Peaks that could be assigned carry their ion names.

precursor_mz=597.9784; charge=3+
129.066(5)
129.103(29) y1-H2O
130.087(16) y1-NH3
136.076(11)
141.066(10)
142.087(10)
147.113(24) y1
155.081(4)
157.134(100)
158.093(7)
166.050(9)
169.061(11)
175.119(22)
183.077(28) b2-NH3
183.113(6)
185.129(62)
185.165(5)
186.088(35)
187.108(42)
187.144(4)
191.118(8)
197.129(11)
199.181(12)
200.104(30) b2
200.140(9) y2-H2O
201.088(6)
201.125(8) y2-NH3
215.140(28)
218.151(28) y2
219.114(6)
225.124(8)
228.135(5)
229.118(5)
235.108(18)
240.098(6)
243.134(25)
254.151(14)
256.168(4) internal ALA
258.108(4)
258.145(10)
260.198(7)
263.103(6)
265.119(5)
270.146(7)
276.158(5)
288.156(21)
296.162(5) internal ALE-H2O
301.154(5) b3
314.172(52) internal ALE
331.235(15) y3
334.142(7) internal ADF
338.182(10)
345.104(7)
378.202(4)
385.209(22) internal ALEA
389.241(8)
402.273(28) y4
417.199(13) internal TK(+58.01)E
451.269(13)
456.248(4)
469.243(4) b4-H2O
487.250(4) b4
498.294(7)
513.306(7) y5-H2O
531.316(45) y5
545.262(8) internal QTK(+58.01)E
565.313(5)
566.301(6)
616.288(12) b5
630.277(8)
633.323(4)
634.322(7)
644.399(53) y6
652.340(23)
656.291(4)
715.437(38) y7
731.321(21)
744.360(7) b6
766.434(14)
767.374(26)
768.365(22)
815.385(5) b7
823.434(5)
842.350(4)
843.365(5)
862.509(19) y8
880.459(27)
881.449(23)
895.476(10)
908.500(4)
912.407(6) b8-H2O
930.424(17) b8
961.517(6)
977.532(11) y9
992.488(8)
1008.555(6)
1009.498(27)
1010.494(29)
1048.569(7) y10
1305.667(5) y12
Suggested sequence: AQTK(+58.01)EQADFALEALAK (speculative); AQTK(+58.01)EQADFAIEALAK (speculative)
I/L variants: identical fragment masses.

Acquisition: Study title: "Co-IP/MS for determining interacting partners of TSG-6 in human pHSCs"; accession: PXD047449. Sampled organism(s): Homo sapiens. Experimental condition: material: primary hepatic stellate cells; treatment: vehicle (PBS); time: 1 h; extract: anti-His tag co-immunoprecipitation. The protein sample was treated with trypsin for digestion. Setup: Orbitrap Fusion, HCD.